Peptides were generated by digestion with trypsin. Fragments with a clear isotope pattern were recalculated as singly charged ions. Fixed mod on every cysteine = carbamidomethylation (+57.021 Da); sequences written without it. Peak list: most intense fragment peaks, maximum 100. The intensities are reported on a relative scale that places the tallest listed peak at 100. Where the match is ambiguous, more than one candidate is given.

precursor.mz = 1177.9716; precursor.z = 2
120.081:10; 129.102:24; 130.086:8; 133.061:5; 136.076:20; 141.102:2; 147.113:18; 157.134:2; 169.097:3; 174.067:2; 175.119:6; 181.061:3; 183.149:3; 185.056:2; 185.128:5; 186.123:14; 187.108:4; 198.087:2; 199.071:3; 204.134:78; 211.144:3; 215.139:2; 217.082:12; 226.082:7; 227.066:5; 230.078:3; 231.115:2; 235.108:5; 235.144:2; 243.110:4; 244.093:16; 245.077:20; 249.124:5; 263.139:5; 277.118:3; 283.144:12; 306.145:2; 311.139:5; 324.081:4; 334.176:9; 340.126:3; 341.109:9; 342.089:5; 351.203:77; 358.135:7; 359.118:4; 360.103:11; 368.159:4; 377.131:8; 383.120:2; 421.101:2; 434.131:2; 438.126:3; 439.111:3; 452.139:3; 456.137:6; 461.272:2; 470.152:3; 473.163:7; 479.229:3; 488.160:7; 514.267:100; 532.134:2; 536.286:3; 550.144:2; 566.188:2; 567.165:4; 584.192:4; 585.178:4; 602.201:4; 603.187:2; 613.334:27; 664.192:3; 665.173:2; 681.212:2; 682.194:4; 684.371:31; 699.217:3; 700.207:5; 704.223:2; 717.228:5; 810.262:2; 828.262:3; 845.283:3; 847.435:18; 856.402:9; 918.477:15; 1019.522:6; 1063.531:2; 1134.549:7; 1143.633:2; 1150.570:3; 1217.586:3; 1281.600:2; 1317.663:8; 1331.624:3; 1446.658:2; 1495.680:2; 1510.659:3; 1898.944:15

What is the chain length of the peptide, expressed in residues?
It has 20 residues.

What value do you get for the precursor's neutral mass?
2353.929 Da, i.e. (m/z − 1.00728) × 2.

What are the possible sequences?
#1 DEDQNDQDNM[Oxidation]DTAYAVYFGK [99%]

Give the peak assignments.
imm. F	120.081
y(1)-H2O	129.102
y(1)-NH3	130.086
imm. Y	136.076
y(1)	147.113
y(2)-H2O	186.123
y(2)-NH3	187.108
y(2)	204.134
a(2)	217.082
b(2)-H2O	227.066
internal ND	230.078
internal AY	235.108
internal VY-CO	235.144
internal QN	243.110
internal DQ	244.093
b(2)	245.077
internal VY	263.139
internal YF-CO	283.144
internal AYA	306.145
internal YF	311.139
y(3)-NH3	334.176
b(3)-H2O	342.089
y(3)	351.203
internal DQN	358.135
internal DQD	359.118
b(3)	360.103
internal YFG	368.159
b(4)-H2O	470.152
internal DQND	473.163
b(4)	488.160
y(4)	514.267
b(5)-H2O	584.192
b(5)-NH3	585.178
b(5)	602.201
y(5)	613.334
y(6)	684.371
b(6)-H2O	699.217
b(6)-NH3	700.207
b(6)	717.228
b(7)-NH3	828.262
b(7)	845.283
y(7)	847.435
y(8)	918.477
y(9)	1019.522
y(10)	1134.549
y(11)-CH4SO	1217.586
y(12)-CH4SO	1331.624
y(13)-CH4SO	1446.658
y(13)	1510.659

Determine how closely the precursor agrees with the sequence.
The expected m/z is 1177.9713, making the error +0.2 ppm.

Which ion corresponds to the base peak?
The m/z 514.267 peak is y(4), meaning the last 4 residues (YFGK), charge 1+.

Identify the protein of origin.
Conserved oligomeric Golgi complex subunit 3 (LOC118271542, A0A9R0F0V1, Spodoptera frugiperda), residues 250 to 269; number of other genes with the same peptide: 1.

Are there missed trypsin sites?
No missed sites.